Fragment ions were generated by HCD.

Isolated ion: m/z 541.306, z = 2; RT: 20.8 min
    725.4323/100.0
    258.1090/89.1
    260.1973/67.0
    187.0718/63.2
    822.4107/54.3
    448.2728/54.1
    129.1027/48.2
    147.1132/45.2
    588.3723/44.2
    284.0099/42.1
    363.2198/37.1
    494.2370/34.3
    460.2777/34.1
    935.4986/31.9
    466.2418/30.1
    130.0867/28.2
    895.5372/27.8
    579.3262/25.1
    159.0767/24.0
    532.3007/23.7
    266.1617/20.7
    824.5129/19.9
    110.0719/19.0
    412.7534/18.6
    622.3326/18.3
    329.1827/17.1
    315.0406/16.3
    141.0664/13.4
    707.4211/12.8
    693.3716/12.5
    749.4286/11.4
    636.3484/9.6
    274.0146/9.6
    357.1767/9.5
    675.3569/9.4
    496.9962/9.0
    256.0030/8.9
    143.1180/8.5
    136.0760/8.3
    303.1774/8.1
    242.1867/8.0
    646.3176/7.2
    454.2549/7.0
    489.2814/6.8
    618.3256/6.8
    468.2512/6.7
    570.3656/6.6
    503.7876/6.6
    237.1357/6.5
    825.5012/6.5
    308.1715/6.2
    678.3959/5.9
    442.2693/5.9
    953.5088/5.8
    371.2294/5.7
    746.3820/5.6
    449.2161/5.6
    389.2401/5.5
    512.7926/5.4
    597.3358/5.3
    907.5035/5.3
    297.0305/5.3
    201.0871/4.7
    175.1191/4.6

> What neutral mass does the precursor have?
The calculation (m/z − 1.00728) × 2 returns 1080.597 Da.

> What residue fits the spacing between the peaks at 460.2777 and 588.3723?
Between the peaks lies a gap of 128.0946, matching lysine (K), for which the residue mass is 128.0950.

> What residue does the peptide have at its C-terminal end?
K = lysine.

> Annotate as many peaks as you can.
110.0719	immonium H
129.1027	y1-H2O
130.0867	y1-NH3
147.1132	y1
159.0767	a2
187.0718	b2
201.0871	internal EA
237.1357	internal VH
242.1867	y2-H2O
258.1090	b3
260.1973	y2
266.1617	internal HK
308.1715	internal AVH
329.1827	a4
357.1767	b4
363.2198	y6 2+
371.2294	y3-H2O
389.2401	y3
412.7534	y7 2+
442.2693	y4-H2O
448.2728	y8 2+
460.2777	y4
466.2418	a5
468.2512	b9 2+
494.2370	b5
503.7876	y9-H2O 2+
512.7926	y9 2+
532.3007	prec-H2O 2+
570.3656	y5-H2O
588.3723	y5
622.3326	b6
675.3569	b7-H2O
693.3716	b7
707.4211	y6-H2O
725.4323	y6
822.4107	b8
895.5372	y8
907.5035	a9
935.4986	b9

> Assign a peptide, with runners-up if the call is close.
GEAVHKAELK
How sure: firm, 99%